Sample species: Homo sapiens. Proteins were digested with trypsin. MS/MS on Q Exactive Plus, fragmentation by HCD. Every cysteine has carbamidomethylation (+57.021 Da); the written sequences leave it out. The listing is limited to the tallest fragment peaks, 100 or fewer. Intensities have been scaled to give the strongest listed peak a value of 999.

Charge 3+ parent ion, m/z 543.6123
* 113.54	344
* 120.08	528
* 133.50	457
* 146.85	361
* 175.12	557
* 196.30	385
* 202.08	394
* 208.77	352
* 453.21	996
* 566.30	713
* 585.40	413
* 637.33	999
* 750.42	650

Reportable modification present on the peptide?
No modifications to list.

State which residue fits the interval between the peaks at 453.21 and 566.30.
Observed 113.09, residue mass 113.08, matched to leucine or isoleucine (L/I).

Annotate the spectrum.
175.12 = y1 +R | 453.21 = y3 +YD | 566.30 = y4 +L | 637.33 = y5 +A | 750.42 = y6 +L | 202.08 = b2 +SN | 120.08 = immonium F

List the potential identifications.
SNFFHFVLALYDR
Estimated probability: 0.99
Other candidates: none found